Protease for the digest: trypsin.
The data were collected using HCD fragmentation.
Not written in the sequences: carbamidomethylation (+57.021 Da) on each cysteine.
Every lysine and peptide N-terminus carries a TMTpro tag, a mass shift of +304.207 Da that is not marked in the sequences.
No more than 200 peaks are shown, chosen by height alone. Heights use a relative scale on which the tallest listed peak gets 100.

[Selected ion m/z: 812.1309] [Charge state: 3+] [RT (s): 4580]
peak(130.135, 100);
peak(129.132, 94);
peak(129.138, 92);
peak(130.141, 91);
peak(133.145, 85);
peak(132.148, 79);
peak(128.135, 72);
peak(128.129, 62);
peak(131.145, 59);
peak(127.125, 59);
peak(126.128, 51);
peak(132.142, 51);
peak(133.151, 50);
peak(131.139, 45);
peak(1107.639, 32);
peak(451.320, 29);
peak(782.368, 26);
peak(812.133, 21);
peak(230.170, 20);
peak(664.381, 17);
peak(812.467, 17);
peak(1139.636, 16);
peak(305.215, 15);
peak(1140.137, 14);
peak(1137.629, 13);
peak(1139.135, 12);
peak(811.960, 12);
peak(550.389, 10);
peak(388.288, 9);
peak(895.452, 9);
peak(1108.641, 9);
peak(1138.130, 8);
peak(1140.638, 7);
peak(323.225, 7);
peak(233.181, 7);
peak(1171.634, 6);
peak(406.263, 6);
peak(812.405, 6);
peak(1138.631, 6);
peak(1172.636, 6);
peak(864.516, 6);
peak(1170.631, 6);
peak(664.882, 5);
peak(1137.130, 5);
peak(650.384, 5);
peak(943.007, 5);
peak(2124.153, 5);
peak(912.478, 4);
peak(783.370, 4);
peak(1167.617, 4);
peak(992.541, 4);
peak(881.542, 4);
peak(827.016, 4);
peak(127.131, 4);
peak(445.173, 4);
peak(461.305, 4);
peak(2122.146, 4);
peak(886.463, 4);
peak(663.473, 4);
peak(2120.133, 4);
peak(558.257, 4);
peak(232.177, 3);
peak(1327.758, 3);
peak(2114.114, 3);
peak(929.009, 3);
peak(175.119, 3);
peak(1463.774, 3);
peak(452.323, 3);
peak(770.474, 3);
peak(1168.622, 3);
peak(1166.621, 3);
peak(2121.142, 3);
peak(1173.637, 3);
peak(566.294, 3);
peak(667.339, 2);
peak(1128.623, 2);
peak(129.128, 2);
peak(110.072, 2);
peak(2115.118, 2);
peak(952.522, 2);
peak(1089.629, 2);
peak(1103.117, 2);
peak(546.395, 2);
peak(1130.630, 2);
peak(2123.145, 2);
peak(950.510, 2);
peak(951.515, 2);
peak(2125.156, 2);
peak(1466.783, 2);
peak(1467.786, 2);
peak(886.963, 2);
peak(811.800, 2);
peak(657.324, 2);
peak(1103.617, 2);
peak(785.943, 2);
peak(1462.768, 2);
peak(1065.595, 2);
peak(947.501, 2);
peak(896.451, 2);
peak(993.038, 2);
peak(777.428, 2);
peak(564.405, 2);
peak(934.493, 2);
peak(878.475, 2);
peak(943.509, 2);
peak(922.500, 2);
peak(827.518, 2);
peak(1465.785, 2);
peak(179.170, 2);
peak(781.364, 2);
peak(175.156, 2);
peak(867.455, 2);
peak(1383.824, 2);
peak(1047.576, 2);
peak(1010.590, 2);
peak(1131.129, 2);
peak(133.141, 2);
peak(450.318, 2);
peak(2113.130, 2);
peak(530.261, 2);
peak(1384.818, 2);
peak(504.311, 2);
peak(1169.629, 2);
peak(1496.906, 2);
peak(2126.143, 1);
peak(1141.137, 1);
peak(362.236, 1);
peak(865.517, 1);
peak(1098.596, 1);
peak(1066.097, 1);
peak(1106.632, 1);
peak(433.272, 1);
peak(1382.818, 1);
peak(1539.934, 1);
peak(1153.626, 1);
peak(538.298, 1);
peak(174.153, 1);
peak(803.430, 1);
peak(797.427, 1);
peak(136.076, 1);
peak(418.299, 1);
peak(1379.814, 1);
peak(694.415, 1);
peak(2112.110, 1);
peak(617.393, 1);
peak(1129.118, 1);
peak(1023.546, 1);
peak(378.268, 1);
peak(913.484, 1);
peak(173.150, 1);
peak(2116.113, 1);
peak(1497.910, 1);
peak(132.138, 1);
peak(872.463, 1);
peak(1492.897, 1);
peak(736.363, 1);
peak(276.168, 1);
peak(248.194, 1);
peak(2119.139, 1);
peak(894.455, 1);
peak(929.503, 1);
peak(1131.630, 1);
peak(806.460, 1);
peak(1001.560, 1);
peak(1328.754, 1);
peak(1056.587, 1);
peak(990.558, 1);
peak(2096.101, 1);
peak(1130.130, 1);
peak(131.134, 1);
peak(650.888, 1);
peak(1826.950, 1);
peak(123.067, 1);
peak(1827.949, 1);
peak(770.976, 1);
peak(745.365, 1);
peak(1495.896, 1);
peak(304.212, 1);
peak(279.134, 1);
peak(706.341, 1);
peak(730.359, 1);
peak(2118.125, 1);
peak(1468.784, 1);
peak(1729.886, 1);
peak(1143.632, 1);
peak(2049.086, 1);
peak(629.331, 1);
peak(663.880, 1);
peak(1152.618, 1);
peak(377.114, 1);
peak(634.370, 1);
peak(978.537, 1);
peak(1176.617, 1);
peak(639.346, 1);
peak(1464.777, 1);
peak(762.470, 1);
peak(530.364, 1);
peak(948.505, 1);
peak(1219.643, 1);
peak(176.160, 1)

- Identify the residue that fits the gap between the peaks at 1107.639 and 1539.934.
  The residue matching the gap of 432.295 is lysine (K) with a TMTpro tag, residue mass 432.302.

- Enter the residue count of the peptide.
  12 residues long.

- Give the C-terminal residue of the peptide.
  Lysine, i.e. K.

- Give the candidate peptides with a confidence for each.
  TCTDIKPEW(diox)LVK
Posterior probability: 0.90

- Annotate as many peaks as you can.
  {"130.14": "reporter ion", "129.13": "reporter ion", "129.14": "reporter ion", "130.14": "reporter ion", "133.15": "reporter ion", "132.15": "reporter ion", "128.14": "reporter ion", "128.13": "reporter ion", "131.15": "reporter ion", "127.13": "reporter ion", "126.13": "reporter ion", "132.14": "reporter ion", "133.15": "reporter ion", "131.14": "reporter ion", "1107.64": "y6", "451.32": "y1", "782.37": "b4", "812.13": "precursor+++", "664.38": "b6++", "812.47": "precursor+++ iso1", "305.22": "intact tag", "550.39": "y2", "895.45": "b5", "1108.64": "y6 iso1", "406.26": "b1", "864.52": "y4-NH3", "664.88": "b6++ iso1", "943.01": "b10++", "783.37": "b4 iso1", "992.54": "b11++", "881.54": "y4", "827.02": "y8++", "127.13": "reporter ion", "445.17": "PEW(diox) internal", "886.46": "b9++", "663.47": "y3", "558.26": "PEW(diox)L internal", "1327.76": "b6", "452.32": "y1 iso1", "770.47": "y7++", "566.29": "b2", "667.34": "b3", "129.13": "reporter ion", "1089.63": "y6-H2O", "546.40": "IK internal", "886.96": "b9++ iso1", "657.32": "PEW(diox)LV internal", "896.45": "b5 iso1", "993.04": "b11++ iso1", "777.43": "b8++", "934.49": "b10-NH3++", "943.51": "b10++ iso1", "827.52": "y8++ iso1", "867.46": "a5", "1010.59": "y5", "133.14": "reporter ion", "865.52": "y4-NH3 iso1", "1539.93": "y7", "538.30": "a2", "378.27": "a1", "132.14": "reporter ion", "806.46": "precursor-NH3+++", "1328.75": "b6 iso1", "131.13": "reporter ion", "770.98": "y7++ iso1", "377.11": "CTD internal", "639.35": "a3", "762.47": "TDIK internal", "530.36": "KP internal"}

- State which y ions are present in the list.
  y1, y2, y3, y4, y5, y6, y7 and y8.

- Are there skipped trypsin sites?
  Zero missed sites.

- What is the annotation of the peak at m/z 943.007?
  m/z 943.007 is identified as b10++, representing the first 10 residues (TCTDIKPEWL), charge 2+.

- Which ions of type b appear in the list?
  b1, b2, b3, b4, b5, b6, b8, b9, b10 and b11.